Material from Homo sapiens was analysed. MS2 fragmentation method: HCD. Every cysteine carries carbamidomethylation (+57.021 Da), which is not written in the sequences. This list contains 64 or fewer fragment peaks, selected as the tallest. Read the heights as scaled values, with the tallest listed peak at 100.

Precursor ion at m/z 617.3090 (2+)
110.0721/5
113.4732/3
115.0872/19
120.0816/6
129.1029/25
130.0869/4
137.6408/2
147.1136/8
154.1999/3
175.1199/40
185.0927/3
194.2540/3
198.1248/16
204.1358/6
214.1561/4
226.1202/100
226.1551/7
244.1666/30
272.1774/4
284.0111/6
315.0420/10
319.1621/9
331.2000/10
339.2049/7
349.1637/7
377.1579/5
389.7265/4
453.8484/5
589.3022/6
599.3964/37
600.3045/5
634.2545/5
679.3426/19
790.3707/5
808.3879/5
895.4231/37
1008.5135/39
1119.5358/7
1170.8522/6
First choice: PQISESNFSPK (confidence 0.90)
Theoretical neutral mass: 1232.6037 Da | Mass error: -0.2 ppm | Matched intensity: 63% | Backbone bonds with an ion: 7 of 10 | Species: Homo sapiens | Measured neutral mass: 1232.603 Da
Peak annotations:
- F immonium, 120.0816
- y1-H2O, 129.1029
- y1-NH3, 130.0869
- y1, 147.1136
- int(SP), 185.0927
- a2, 198.1248
- b2, 226.1202
- y2-H2O, 226.1551
- y2, 244.1666
- y3, 331.2000
- b3, 339.2049
- y6, 679.3426
- y7-H2O, 790.3707
- y7, 808.3879
- y8, 895.4231
- y9, 1008.5135
- y10-NH3, 1119.5358